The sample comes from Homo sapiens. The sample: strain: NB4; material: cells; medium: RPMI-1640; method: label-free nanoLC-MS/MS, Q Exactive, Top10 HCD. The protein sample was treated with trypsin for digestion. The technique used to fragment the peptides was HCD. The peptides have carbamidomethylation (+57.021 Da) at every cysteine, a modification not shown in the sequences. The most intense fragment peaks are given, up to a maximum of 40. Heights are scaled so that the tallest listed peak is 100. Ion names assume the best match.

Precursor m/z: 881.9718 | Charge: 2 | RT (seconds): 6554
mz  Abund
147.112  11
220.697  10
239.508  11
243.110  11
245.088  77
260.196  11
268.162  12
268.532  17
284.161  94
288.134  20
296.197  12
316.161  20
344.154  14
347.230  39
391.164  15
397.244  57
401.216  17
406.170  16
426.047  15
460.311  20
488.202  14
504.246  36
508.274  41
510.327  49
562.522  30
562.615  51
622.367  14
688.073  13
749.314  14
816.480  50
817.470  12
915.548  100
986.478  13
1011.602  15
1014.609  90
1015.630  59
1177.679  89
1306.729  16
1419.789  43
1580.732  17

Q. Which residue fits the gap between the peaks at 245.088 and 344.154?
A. Measured gap 99.066 versus residue mass 99.068: a match to valine (V).

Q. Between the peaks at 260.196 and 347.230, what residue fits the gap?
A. The match is serine (S): gap 87.034, residue mass 87.032.

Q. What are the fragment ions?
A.
147.112,y1 +K
260.196,y2 +I
347.230,y3 +S
460.311,y4 +L
816.480,y7 +QEV
915.548,y8 +V
1014.609,y9 +V
1177.679,y10 +Y
1419.789,y12 +NQ
245.088,b3 +[Carbamyl]-SGG
344.154,b4 +V
749.314,b7 +NQY
316.161,a4
243.110,internal NQ
406.170,internal NQY

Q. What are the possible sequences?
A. [Carbamyl]-SGGVNQYVVQEVLSIK
ID confidence: 0.99